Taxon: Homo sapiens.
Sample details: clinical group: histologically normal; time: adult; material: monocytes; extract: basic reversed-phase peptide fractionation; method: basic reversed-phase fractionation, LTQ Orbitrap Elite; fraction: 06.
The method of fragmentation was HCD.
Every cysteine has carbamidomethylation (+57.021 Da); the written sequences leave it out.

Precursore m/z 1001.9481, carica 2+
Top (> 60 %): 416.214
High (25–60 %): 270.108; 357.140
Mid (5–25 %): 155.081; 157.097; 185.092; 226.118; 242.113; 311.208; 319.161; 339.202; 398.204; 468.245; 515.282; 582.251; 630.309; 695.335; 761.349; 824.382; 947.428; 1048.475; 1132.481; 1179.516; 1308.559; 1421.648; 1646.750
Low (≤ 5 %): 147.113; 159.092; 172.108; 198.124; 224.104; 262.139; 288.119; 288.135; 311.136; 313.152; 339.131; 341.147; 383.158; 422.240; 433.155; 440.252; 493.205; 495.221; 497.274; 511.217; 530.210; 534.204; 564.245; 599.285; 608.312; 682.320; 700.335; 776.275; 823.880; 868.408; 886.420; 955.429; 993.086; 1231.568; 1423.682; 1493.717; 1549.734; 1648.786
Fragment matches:
m/z 147.113: y1
m/z 262.139: y2
m/z 319.161: y3
m/z 416.214: y4
m/z 515.282: y5
m/z 630.309: y6
m/z 761.349: y7
m/z 947.428: y8
m/z 1048.475: y9
m/z 1179.516: y10
m/z 1308.559: y11
m/z 1421.648: y12
m/z 1646.750: y15
m/z 823.880: y15^2
m/z 185.092: b2
m/z 242.113: b3
m/z 357.140: b4
m/z 511.217: b6
m/z 582.251: b7
m/z 695.335: b8
m/z 824.382: b9
m/z 398.204: y4-H2O
m/z 497.274: y5-H2O
m/z 224.104: b3-H2O
m/z 339.131: b4-H2O
m/z 493.205: b6-H2O
m/z 564.245: b7-H2O
m/z 157.097: a2
m/z 155.081: int PG
m/z 226.118: int PGA
m/z 270.108: int PGD
m/z 288.135: int TW
m/z 339.202: int PGAI
m/z 341.147: int DPGA
m/z 433.155: int WMD
m/z 468.245: int PGAIE
m/z 495.221: int PGDPGA
m/z 534.204: int TWMD
m/z 599.285: int PGAIEM
m/z 159.092: imm. W
ID: SPGDPGAIEMTWMDVPGDK (confidence 0.99)
PTMs: none
Intensity explained: 84%
Bond coverage: 16 of 18
Order not shown by the fragments: S1-P2, P5-G6